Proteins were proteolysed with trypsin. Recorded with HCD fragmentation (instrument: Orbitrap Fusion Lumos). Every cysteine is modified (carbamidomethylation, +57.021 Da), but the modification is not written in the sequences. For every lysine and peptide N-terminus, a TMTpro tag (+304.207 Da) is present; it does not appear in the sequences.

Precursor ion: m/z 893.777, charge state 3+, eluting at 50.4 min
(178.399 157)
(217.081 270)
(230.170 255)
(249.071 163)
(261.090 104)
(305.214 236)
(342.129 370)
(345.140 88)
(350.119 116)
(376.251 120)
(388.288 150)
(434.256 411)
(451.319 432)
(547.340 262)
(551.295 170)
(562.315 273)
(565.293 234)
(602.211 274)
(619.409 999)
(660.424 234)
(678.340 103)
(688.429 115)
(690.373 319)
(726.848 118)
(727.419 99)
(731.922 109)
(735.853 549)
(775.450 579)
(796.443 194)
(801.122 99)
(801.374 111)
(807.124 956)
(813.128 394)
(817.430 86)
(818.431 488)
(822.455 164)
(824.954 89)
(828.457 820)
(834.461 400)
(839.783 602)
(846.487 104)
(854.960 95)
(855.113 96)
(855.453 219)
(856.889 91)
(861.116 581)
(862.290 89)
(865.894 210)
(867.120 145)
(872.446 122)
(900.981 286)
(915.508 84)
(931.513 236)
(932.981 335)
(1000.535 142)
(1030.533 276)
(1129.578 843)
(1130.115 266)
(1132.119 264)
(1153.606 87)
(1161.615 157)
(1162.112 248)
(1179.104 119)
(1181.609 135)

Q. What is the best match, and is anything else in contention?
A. EIIDAS[Phospho]DKEGM[Oxidation]S[Phospho]PAK, secure

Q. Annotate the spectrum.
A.
| m/z | ion |
|---|---|
| 619.409 | y(3)+ |
| 861.116 | parent-H3PO4+++ |
| 775.450 | b(4)+ |
| 451.319 | y(1)+ |
| 434.256 | b(1)+ |
| 1030.533 | b(7)-H3PO4+ |
| 547.340 | b(2)+ |
| 305.214 | tag ion |
| 660.424 | b(3)+ |
| 796.443 | b(9)-H3PO4++ |
| 872.446 | parent-CH4SO+++ |
| 688.429 | y(4)-H3PO4+ |
| 731.922 | b(8)-H3PO4++ |
| 846.487 | b(5)+ |
| 727.419 | y(8)-H3PO4++ |
| 824.954 | b(10)-H3PO4++ |
| 915.508 | b(6)-H3PO4+ |

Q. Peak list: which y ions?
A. y1 and y3.

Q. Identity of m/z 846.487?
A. Peak at m/z 846.487, assigned b(5)+: the first 5 residues (EIIDA), charge 1+.

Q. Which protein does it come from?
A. Serine/threonine-protein kinase PRP4 homolog (PRP4K, Q13523), residues 82 to 96.